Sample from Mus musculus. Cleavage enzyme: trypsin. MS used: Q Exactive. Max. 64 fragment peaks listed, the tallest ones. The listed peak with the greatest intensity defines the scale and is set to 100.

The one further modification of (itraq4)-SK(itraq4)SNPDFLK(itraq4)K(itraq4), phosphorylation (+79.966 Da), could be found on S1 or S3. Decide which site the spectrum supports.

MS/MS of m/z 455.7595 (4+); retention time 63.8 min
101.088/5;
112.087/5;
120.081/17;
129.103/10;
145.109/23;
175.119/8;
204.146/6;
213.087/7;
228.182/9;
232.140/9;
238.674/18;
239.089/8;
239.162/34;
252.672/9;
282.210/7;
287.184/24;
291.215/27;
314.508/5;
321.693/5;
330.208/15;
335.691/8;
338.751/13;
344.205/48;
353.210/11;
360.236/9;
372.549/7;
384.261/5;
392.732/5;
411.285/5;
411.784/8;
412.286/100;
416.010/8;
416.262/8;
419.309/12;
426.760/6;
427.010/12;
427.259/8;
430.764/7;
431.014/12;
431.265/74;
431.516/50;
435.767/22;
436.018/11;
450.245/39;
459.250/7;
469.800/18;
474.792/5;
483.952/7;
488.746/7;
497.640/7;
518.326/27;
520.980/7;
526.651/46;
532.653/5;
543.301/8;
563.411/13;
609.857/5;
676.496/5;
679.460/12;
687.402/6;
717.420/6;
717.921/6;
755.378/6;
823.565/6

With the modification at S3, the peptide reads (itraq4)-SK(itraq4)S(ph)NPDFLK(itraq4)K(itraq4). Evidence: b1 at 232.140 and b2^2+ at 252.672. Fits S3. Does not fit S1.

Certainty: 95%
Labelled peaks: 120.081 -> Imm-F, 145.109 -> cleaved tag, 204.146 -> a1, 213.087 -> internal PD, 232.140 -> b1, 252.672 -> b2^2+, 282.210 -> y2^2+, 287.184 -> b3-H3PO4^2+, 291.215 -> y1, 338.751 -> y3^2+, 344.205 -> b4-H3PO4^2+, 392.732 -> b5-H3PO4^2+, 412.286 -> y4^2+, 431.265 -> prec-H3PO4^4+, 431.516 -> prec-H3PO4^4+ 13C, 450.245 -> b6-H3PO4^2+, 469.800 -> y5^2+, 518.326 -> y6^2+, 563.411 -> y2, 609.857 -> y8-H3PO4^2+, 676.496 -> y3, 687.402 -> b4-H3PO4, 823.565 -> y4